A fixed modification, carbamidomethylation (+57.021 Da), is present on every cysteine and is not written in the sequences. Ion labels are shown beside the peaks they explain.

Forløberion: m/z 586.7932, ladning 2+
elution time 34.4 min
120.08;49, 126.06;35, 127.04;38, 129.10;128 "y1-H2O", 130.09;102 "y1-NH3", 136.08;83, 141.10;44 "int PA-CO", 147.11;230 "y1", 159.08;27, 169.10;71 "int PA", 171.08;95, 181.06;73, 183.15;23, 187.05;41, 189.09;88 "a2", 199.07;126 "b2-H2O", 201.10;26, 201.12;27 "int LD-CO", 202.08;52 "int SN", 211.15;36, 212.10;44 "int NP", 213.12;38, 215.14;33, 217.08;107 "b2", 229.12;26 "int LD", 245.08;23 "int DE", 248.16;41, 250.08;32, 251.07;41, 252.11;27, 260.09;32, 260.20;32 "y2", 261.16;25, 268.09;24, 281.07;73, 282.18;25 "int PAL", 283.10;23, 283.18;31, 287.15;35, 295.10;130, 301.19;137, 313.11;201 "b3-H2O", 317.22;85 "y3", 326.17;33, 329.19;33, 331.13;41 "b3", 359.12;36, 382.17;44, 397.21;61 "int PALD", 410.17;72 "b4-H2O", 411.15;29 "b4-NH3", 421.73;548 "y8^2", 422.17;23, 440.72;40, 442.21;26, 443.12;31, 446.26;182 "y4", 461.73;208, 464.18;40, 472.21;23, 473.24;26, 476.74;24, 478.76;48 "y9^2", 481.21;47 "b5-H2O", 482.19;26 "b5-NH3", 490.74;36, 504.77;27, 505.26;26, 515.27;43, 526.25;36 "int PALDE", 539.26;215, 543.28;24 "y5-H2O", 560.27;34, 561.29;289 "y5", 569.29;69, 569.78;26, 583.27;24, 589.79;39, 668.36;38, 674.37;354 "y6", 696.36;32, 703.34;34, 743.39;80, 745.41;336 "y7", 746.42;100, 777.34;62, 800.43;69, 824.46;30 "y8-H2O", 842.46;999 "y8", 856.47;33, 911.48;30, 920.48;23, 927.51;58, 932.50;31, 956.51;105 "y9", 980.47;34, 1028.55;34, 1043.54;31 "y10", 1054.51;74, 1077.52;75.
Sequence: ESNPALDEGLK
Confidence in the match: firm, 99%
Other possibilities: none in contention
Molecular formula: C49H81N13O20
Calculated monoisotopic mass: 1171.5721 Da
From protein: DNA, SC038 (AO090038000471, Q2U2F8)
Order taken from the database: none

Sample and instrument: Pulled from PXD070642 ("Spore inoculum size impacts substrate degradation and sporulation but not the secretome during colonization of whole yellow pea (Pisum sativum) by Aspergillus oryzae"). Species in the dataset: Lathyrus oleraceus and Aspergillus oryzae RIB40. Sample details: material: aqueous extract of colonized pea; time: 7 days; medium: whole yellow pea (solid-state fermentation). The sample was digested using trypsin. Instrument for these spectra: Orbitrap Exploris 480.